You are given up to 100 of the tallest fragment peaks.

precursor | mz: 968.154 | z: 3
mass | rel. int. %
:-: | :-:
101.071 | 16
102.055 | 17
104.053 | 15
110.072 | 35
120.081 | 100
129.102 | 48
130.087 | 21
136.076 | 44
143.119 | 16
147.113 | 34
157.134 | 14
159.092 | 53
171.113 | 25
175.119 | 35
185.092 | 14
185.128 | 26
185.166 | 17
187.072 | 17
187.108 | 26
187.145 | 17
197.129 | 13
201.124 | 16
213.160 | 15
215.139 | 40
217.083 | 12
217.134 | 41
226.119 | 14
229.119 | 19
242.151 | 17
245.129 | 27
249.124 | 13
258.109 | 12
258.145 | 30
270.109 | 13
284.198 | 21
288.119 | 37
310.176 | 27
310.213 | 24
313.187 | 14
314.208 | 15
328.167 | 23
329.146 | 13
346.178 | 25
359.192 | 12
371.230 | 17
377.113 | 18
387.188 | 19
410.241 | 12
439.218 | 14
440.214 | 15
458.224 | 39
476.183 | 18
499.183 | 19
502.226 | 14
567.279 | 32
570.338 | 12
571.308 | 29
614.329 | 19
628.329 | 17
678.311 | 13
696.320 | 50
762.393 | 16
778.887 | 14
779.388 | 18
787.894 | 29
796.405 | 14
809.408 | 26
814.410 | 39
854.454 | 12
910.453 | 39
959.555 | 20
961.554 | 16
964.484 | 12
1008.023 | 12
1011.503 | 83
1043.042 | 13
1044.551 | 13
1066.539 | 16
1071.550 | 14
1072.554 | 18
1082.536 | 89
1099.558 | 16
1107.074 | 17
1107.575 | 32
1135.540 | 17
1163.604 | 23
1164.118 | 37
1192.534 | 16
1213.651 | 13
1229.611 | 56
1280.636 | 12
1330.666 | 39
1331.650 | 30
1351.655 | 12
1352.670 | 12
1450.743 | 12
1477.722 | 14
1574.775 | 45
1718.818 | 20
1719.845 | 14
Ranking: {"ATDVALGWSVALGSPFTFATTLEQEYK": "confident"}
Elemental formula: C134H200N30O42
Intensity explained: 68%
Bonds covered: 21 of 26
Precursor neutral mass: 2901.440 Da
Order not fixed by the main ion series: A1-D3, S9-A11, G13-S14
Peaks accounted for:
120.08 immonium F
1082.54 y9
1011.50 y8
1229.61 y10
159.09 immonium W
696.32 y5
129.10 y1-H2O
1574.78 y13
136.08 immonium Y
217.13 int PF-CO
215.14 int TL
814.41 b8
458.22 b5
910.45 y7
1330.67 y11
288.12 b3
147.11 y1
567.28 y4
258.15 int SVA
787.89 y13^2
571.31 b6
245.13 int PF
310.18 y2
185.13 int AL
809.41 y6
187.11 int SV
171.11 int VA
346.18 int PFT
328.17 int PFT-H2O
284.20 int VAL
130.09 y1-NH3
1718.82 y15
387.19 b4
779.39 y13-H2O^2+i
1072.55 b11+i
102.06 immonium E
187.15 int TL-CO
242.15 int ALG
628.33 b7
371.23 int SVAL
143.12 int VA-CO
101.07 immonium Q
440.21 b5-H2O
778.89 y13-H2O^2
1477.72 y12
157.13 int AL-CO
439.22 y3
796.41 b8-H2O
185.09 int SP
1071.55 b11
249.12 int FT
270.11 b3-H2O
197.13 int TL-H2O
678.31 y5-H2O
359.19 a4
217.08 int TD
258.11 int EQ

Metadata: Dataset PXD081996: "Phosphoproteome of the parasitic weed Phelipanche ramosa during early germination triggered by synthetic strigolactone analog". The sample: organism: Phelipanche ramosa; material: seeds. Proteolysis: trypsin. Mass spectrometer Orbitrap Exploris 240, fragmentation HCD.